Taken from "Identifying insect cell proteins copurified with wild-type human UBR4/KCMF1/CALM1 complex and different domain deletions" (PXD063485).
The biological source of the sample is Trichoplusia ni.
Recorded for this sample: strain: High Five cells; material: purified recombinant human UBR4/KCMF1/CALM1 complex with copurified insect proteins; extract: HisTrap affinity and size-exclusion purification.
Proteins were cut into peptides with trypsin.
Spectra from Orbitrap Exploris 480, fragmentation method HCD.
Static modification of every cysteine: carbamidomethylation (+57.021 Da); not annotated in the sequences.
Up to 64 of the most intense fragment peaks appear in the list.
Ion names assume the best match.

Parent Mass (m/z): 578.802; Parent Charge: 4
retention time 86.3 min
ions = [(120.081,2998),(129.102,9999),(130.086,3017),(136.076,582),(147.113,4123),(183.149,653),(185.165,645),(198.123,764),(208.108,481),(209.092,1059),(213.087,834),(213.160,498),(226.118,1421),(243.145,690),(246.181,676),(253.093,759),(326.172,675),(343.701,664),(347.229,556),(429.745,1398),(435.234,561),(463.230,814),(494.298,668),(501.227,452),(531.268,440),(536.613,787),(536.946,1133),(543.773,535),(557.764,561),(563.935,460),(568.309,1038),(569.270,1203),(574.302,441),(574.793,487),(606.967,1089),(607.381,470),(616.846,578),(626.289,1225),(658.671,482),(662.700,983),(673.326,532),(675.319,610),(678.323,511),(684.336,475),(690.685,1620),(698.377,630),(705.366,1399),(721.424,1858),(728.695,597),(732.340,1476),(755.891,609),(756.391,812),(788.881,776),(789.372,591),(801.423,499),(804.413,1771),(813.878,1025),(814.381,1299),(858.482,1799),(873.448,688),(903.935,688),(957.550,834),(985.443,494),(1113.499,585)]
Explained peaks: 120.081 -> imm F, 129.102 -> y1-H2O, 130.086 -> y1-NH3, 136.076 -> imm Y, 147.113 -> y1, 213.087 -> int. PD, 226.118 -> b2-NH3, 243.145 -> b2, 246.181 -> y2, 253.093 -> int. DH, 326.172 -> int. PLD, 347.229 -> y3, 429.745 -> y7++, 463.230 -> int. PLDH, 494.298 -> y4, 536.613 -> y13+++, 536.946 -> y13+++ M+1, 568.309 -> b5, 569.270 -> b14+++, 574.302 -> precursor-H2O++++, 606.967 -> b15+++, 607.381 -> y5, 616.846 -> y10++, 678.323 -> b11++, 690.685 -> y17+++, 698.377 -> y11++, 705.366 -> b6, 721.424 -> y6, 728.695 -> y18+++, 755.891 -> y12++, 756.391 -> y12++ M+1, 804.413 -> y13++, 858.482 -> y7, 957.550 -> y8
Candidate sequences:
* KNPLDHPDYFQVHNLFTVK, very strong
Modified residues: none
Chemical formula: C108H158N28O29
Share of listed intensity explained: 70%
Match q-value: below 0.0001
Order not shown by the fragments: P3-D5, F10-Q11